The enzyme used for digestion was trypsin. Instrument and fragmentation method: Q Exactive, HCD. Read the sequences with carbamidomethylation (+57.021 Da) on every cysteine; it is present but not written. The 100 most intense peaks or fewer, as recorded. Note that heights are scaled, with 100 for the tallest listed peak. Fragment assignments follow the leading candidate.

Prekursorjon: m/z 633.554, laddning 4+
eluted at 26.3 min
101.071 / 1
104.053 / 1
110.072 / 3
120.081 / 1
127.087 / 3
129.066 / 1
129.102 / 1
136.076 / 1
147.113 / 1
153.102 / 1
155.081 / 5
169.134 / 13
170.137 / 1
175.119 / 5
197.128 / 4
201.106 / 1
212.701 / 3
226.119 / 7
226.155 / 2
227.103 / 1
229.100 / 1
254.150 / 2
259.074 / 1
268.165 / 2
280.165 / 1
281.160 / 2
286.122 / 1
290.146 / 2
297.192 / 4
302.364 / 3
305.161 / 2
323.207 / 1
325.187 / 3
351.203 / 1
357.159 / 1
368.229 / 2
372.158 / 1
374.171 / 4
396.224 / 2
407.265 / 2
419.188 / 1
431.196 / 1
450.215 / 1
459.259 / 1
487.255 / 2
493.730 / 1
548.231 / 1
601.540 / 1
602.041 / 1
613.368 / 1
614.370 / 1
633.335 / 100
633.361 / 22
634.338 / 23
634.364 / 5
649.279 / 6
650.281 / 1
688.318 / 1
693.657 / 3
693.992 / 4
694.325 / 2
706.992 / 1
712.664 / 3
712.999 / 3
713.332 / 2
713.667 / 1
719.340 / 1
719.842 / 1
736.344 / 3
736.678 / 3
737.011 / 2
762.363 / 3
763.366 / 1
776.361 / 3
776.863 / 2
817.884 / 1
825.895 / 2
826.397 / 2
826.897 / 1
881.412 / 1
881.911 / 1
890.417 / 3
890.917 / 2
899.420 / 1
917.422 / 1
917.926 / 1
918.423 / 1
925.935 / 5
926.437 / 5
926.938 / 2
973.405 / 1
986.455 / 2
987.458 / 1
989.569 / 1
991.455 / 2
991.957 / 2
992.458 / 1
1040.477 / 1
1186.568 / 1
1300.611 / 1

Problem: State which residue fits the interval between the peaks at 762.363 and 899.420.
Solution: Gap: 137.057 | Match: histidine (H) | Residue mass: 137.059

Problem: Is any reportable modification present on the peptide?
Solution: No.

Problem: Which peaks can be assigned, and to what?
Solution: 175.119 y1+, 290.146 y2+, 419.188 y3+, 548.231 y4+, 649.279 y5+, 762.363 y6+, 899.420 y7+, 450.215 y7++, 986.455 y8+, 493.730 y8++, 1186.568 y10+, 1300.611 y11+, 719.340 y12++, 776.361 y13++, 825.895 y14++, 890.417 y15++, 925.935 y16++, 991.455 y17++, 693.657 y18+++, 712.664 y19+++, 736.344 y20+++, 601.540 y22++++, 129.066 b2+, 226.119 b3+, 325.187 b4+, 396.224 b5+, 881.412 b10+, 917.422 y16-NH3++, 101.071 a2+, 297.192 a4+, 368.229 a5+, 127.087 int(GP-CO), 155.081 int(GP), 169.134 int(PV-CO), 197.128 int(PV), 201.106 int(PM-CO), 229.100 int(PM), 254.150 int(GPV), 268.165 int(PVA), 286.122 int(GPM), 357.159 int(AGPM), 431.196 int(MAEV), 104.053 imm M, 110.072 imm H, 170.137 int(PV-CO) 13C, 650.281 y5+ 13C, 693.992 y18+++ 13C, 694.325 y18+++ 13C2, 712.999 y19+++ 13C, 713.332 y19+++ 13C2, 713.667 y19+++ 13C3, 719.842 y12++ 13C, 736.678 y20+++ 13C, 737.011 y20+++ 13C2, 763.366 y6+ 13C, 776.863 y13++ 13C, 826.397 y14++ 13C, 826.897 y14++ 13C2, 890.917 y15++ 13C, 917.926 y16-NH3++ 13C, 918.423 y16-NH3++ 13C2, 926.437 y16++ 13C, 926.938 y16++ 13C2, 987.458 y8+ 13C, 991.957 y17++ 13C, 992.458 y17++ 13C2

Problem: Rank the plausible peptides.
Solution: AGPVAGPMAEVNHNSLSHLTEEDR
ID confidence: 99%